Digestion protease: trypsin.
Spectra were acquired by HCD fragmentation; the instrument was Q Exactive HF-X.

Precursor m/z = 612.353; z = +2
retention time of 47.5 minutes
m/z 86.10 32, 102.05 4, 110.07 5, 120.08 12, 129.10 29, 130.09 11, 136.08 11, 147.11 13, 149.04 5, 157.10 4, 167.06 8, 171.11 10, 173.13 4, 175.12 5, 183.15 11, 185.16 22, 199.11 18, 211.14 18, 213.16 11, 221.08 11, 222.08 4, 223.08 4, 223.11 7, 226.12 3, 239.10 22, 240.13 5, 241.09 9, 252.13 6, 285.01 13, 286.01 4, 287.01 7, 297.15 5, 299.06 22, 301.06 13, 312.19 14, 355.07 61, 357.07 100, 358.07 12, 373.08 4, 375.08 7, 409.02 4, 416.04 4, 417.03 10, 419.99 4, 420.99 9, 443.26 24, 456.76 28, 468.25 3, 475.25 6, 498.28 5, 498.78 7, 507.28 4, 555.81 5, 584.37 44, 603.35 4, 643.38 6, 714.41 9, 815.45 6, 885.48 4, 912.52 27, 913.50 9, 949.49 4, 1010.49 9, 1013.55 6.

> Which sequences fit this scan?
LPTPTASLPAQK, confident

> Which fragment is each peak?
86.10,imm(L/I)
129.10,y1-H2O
130.09,y1-NH3
147.11,y1
183.15,a2
211.14,b2
297.15,PAQ internal
312.19,b3
443.26,y4
456.76,y9++
468.25,PTPTA internal
498.28,y10-H2O++
498.78,y10-NH3++
507.28,y10++
555.81,y11++
603.35,parent-H2O++
643.38,y6
714.41,y7
815.45,y8
912.52,y9
1013.55,y10

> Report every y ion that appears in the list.
y1, y4, y6, y7, y8, y9, y10 and y11.

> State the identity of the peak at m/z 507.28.
m/z 507.28 is y10++: the last 10 residues (TPTASLPAQK), charge 2+.

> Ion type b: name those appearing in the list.
b2 and b3.